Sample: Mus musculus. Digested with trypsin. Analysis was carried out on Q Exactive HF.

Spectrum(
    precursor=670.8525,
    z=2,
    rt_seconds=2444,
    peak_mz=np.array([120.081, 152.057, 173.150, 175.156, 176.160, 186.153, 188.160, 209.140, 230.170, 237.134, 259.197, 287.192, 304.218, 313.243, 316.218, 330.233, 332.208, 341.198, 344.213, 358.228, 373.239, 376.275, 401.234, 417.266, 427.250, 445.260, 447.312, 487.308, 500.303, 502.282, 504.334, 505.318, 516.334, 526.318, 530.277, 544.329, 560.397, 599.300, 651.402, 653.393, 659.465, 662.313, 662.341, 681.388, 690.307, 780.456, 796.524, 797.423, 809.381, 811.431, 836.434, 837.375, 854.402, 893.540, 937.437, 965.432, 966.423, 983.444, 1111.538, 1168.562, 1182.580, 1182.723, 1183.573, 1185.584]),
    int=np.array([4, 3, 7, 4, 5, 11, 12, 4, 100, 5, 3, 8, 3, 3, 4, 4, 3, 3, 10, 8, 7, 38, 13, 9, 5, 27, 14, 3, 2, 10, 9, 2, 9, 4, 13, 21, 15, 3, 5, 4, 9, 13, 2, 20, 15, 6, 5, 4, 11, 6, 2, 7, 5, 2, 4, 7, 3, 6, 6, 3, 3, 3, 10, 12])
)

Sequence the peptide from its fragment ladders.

Precursor record: m/z 670.8525 | charge 2+ | neutral mass 1339.690 Da.

Beginning at water plus a proton (19.018), read the y ions from the C-terminus:
y1 376.275: +357.257 = K(+229.16)
y2 504.334: +128.059 = Q
y3 651.402: +147.068 = F
y4 811.431: +160.029 = C(+57.02)
From the last y ion to the intact peptide (MH+): 529.27 = a gap that may be H + Y, or N + W, after taking off the terminal +229.16 (this step gives no order)

Start at 1.007 (a proton) and follow the b series from the N-terminus:
b1 287.192: +286.185 = G with the terminal +229.16
b2 401.234: +114.042 = N
b3 530.277: +129.043 = E
b4 690.307: +160.030 = C(+57.02)
b5 837.375: +147.068 = F
b6 965.432: +128.057 = Q
MH+ less water exceeds the last b ion by 357.26, corresponding to K(+229.16)

Answer: the peptide is (tmt)-GNEC(cam)FQK(tmt), with calculated mass 1339.696 Da.

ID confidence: 99%
Interpreted peaks: 120.081 -> F immonium, 230.170 -> cleaved tag, 259.197 -> a1+, 287.192 -> b1+, 373.239 -> a2+, 376.275 -> y1+, 401.234 -> b2+, 487.308 -> y2-NH3+, 502.282 -> a3+, 504.334 -> y2+, 530.277 -> b3+, 651.402 -> y3+, 662.313 -> a4+, 662.341 -> prec-NH3++, 690.307 -> b4+, 809.381 -> a5+, 811.431 -> y4+, 837.375 -> b5+, 937.437 -> a6+, 965.432 -> b6+